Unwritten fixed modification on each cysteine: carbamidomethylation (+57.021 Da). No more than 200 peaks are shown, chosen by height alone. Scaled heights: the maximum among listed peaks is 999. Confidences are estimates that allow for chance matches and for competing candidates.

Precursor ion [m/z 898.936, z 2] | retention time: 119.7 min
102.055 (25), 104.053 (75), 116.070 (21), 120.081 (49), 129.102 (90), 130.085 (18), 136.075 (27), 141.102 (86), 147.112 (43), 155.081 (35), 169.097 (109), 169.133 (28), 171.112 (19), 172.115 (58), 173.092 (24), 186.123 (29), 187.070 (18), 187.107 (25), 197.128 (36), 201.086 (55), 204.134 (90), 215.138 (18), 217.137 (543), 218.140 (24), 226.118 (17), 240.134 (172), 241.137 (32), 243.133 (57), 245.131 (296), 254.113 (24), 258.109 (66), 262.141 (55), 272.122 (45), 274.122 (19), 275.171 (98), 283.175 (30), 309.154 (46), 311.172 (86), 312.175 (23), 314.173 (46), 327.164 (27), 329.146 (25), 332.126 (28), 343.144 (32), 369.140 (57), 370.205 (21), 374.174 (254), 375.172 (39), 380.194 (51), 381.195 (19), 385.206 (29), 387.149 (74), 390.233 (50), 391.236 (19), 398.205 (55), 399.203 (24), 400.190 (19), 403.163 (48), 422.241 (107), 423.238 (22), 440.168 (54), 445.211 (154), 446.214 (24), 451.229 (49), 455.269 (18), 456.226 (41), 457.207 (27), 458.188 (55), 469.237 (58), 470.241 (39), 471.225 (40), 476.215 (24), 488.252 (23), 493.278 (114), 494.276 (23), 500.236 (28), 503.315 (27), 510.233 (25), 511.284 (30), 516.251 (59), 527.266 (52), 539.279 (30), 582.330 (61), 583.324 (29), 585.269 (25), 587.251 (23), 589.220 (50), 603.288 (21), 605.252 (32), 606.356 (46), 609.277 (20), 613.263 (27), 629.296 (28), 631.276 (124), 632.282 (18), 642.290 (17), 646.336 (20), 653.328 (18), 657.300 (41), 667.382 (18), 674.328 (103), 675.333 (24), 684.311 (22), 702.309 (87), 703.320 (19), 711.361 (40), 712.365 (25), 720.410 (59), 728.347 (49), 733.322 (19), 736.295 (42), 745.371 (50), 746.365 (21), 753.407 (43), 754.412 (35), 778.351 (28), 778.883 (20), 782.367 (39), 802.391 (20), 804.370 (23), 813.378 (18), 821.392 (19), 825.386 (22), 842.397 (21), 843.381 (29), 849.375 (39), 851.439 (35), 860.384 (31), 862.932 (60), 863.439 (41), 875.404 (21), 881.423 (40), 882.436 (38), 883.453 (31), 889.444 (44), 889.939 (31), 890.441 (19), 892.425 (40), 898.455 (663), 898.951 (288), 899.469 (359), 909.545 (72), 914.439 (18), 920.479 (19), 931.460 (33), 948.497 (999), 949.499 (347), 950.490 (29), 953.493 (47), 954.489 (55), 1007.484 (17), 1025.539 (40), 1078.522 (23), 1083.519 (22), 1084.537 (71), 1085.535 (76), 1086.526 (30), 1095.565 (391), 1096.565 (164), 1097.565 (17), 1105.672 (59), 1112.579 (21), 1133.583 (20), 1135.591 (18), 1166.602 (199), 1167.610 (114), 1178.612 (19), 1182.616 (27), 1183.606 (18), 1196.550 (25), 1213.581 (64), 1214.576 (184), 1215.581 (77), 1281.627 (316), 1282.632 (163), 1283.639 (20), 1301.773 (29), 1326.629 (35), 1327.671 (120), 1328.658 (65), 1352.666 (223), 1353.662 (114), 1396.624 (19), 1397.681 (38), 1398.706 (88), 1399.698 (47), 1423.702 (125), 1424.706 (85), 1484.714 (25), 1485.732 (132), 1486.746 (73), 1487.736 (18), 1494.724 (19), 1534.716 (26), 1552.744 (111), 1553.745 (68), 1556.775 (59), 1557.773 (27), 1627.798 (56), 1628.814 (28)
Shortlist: {"MIEAADAFPMNLAFAGK": 0.99}
Mods: none; Elemental formula: C81H125N19O23S2; Calculated mass: 1795.8637 Da; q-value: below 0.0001; Observed mass: 1795.857 Da; Order not shown by the fragments: M1-I2, M10-N11
Fragment assignments: y9 (948.497), a2 (217.137), y10 (1095.565), y9 isotope (949.499), y12 (1281.627), b2 (245.131), b3 (374.174), y13 (1352.666), y11 (1166.602), y10 isotope (1096.565), y12 isotope (1282.632), b4 (445.211), y14 (1423.702), b6 (631.276), y13 isotope (1353.662), y11 isotope (1167.610), y5 (493.278), y15 (1552.744), y4 (422.241), int. PMNLAF (674.328), y3 (275.171), y1-H2O (129.102), y2 (204.134), b7 (702.309), y14 isotope (1424.706), imm(M) (104.053), int. EAAD (387.149), y15 isotope (1553.745), int. AAD (258.109), b5 (516.251), int. IE (243.133), int. EA (201.086), int. PMNLA (527.266), imm(F) (120.081), y6 (606.356), int. IEA (314.173), int. EAA (272.122), y1 (147.112), int. PMNL (456.226), b8 (849.375), y8 (851.439), int. PMN (343.144), int. IEAA (385.206), y2-H2O (186.123), b6-H2O (613.263), y2-NH3 (187.107), imm(E) (102.055), int. AADA (329.146), b4 isotope (446.214), int. EA-CO (173.092), a2 isotope (218.140), int. EAA-H2O (254.113), int. PMNLAF isotope (675.333), y5 isotope (494.276), a5 (488.252), y12 2nd isotope (1283.639), int. AD (187.070), b6 isotope (632.282), int. IE-CO (215.138), y1-NH3 (130.085), y10 2nd isotope (1097.565)

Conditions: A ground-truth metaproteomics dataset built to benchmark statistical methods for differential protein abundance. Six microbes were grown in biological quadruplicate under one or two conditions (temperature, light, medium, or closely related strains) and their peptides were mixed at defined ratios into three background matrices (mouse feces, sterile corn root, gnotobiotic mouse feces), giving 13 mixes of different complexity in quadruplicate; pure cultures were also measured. Protein digestion was performed with trypsin. Instrument: Orbitrap Exploris 480, HCD.